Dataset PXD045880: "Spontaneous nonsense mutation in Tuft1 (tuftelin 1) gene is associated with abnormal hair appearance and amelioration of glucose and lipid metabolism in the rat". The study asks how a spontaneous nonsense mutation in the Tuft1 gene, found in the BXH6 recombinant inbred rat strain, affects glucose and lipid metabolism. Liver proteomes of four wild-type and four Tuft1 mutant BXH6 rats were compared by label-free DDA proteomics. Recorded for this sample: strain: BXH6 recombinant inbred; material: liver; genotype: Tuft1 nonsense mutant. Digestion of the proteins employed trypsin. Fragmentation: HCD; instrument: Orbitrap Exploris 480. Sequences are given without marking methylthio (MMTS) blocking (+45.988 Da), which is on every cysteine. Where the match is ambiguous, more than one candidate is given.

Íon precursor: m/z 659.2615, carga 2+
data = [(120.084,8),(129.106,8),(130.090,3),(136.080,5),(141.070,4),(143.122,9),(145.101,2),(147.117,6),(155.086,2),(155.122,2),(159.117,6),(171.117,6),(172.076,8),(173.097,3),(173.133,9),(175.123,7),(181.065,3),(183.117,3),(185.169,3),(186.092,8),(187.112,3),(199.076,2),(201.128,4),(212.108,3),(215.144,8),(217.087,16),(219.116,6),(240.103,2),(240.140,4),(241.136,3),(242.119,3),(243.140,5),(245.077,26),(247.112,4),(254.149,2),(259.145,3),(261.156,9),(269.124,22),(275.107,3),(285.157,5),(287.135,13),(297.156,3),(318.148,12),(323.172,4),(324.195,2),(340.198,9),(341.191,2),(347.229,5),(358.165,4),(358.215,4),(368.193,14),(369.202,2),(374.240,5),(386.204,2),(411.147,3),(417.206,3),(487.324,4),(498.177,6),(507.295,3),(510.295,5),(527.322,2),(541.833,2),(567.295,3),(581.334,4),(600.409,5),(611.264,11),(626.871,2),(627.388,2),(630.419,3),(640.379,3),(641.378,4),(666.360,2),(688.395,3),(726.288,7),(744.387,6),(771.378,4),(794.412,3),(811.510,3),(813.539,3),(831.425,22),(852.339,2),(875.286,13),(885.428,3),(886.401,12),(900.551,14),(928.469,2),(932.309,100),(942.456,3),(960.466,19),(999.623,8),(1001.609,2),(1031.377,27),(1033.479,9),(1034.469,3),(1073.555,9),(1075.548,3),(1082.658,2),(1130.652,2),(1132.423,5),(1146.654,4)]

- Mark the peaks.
  269.12 (b4-H2O); 287.14 (b4); 368.19 (b5-H2O); 386.20 (b5); 411.15 (y3); 498.18 (y4); 611.26 (y5); 726.29 (y6); 875.29 (y7); 932.31 (y8); 1031.38 (y9); 1132.42 (y10)

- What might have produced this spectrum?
  GGATVGCDLSSCR (99%)

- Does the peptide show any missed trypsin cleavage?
  None.

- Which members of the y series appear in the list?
  y3, y4, y5, y6, y7, y8, y9 and y10.